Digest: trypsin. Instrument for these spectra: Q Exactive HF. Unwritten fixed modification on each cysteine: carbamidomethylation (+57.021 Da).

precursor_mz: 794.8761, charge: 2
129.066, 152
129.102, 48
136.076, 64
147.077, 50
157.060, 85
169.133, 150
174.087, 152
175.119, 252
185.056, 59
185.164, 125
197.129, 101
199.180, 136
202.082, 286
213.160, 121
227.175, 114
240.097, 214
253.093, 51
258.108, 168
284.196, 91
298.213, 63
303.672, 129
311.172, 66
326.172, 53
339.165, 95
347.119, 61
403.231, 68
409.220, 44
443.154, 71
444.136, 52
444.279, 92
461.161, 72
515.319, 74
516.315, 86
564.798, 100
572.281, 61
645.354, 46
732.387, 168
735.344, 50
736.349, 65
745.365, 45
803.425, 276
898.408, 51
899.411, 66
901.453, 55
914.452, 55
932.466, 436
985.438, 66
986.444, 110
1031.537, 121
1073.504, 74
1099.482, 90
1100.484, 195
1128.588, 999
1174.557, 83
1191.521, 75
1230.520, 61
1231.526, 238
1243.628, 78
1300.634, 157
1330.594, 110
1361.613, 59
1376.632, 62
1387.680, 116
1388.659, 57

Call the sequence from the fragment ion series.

Neutral precursor mass: 1587.738 Da, from m/z 794.8761 at charge 2+.

y ladder (C-terminus first), start = water + proton (19.018):
y1 175.119: +156.101 = R
y3 403.231: +228.112 = possibly D + L/I, or E + V, or M + P (order not shown)
y4 516.315: +113.084 = L/I
y5 645.354: +129.039 = E
y6 732.387: +87.033 = S
y7 803.425: +71.038 = A
y8 932.466: +129.041 = E
y9 1031.537: +99.071 = V
y10 1128.588: +97.051 = P
y11 1243.628: +115.040 = D
y12 1300.634: +57.006 = G
y13 1387.680: +87.046 = S
Last y ion to whole peptide (MH+): 201.06 = possibly N + S (order not shown)

The b series goes from the N-terminus, and its starting value is a proton (1.007):
b2 202.082: +201.075 = possibly N + S (order not shown)
b? 461.161: +259.079 = residues not identified by this step

Putting the steps together: [201.075 Da]SGDPVEASEL[228.112 Da]R. This is not a full sequence. Leu and Ile weigh the same, so both are written L.

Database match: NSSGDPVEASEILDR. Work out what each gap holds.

- NS: calculated 201.075, observed 201.075
- LD: calculated 228.111, observed 228.112
The whole peptide comes to 1587.738 Da, against 1587.738 measured.

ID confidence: 0.99
What each peak is:
175.12	y1
403.23	y3
516.32	y4
645.35	y5
732.39	y6
803.43	y7
932.47	y8
1031.54	y9
1128.59	y10
564.80	y10²⁺
1243.63	y11
1300.63	y12
1387.68	y13
202.08	b2
461.16	b5
914.45	y8-H2O
185.06	b2-NH3
443.15	b5-H2O
444.14	b5-NH3
174.09	a2
169.13	int(PV-CO)
197.13	int(PV)
199.18	int(IL-CO)
227.18	int(IL)
326.17	int(PVE)
347.12	int(SSGD)